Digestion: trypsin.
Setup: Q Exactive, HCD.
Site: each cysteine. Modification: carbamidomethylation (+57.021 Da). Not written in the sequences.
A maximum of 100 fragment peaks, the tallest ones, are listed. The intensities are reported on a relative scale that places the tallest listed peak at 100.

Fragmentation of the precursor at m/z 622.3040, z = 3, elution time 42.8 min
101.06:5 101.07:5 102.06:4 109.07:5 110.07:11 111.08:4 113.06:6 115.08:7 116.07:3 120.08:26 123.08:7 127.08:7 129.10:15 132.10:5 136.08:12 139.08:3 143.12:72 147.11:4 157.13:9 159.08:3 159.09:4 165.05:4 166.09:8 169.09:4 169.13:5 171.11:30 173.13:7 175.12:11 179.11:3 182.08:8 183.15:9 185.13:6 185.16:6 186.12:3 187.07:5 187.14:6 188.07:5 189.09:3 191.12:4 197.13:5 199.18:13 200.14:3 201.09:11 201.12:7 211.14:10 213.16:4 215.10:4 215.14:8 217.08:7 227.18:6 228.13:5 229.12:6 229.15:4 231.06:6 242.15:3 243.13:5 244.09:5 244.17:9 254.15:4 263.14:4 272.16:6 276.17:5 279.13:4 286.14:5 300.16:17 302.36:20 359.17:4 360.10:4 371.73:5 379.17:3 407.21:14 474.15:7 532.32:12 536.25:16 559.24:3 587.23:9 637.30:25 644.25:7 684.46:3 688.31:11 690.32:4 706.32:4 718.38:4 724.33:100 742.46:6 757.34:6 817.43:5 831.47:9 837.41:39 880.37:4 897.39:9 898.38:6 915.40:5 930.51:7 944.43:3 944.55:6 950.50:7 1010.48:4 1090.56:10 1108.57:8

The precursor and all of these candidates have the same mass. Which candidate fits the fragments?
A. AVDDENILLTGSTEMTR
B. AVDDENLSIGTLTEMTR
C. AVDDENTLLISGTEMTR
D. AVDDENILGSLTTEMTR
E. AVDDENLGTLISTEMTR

Candidate E. Tally of matched b and y ions: 11 for A, 10 for B, 8 for C, 10 for D and 14 for E.

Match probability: 0.99
Peak identities: 724.33 (y6) | 143.12 (a2) | 837.41 (y7) | 171.11 (b2) | 637.30 (y5) | 536.25 (y4) | 407.21 (y3) | 199.18 (internal LI-CO) | 175.12 (y1) | 1090.56 (y10-H2O) | 897.39 (b9-H2O) | 1108.57 (y10) | 215.14 (internal TL) | 950.50 (y8) | 474.15 (internal DDEN) | 644.25 (b6) | 201.12 (internal IS) | 173.13 (internal IS-CO) | 227.18 (internal LI) | 231.06 (internal DD) | 187.14 (internal TL-CO) | 898.38 (b9-NH3) | 272.16 (internal LGT) | 757.34 (b7) | 197.13 (internal TL-H2O) | 276.17 (y2) | 286.14 (b3) | 244.09 (internal EN) | 915.40 (b9) | 228.13 (internal NL) | 254.15 (internal LGT-H2O) | 102.06 (immonium E) | 1010.48 (b10-H2O) | 360.10 (internal DDE) | 706.32 (y6-H2O) | 215.10 (internal VD) | 159.08 (internal GT) | 189.09 (internal ST) | 200.14 (internal NL-CO)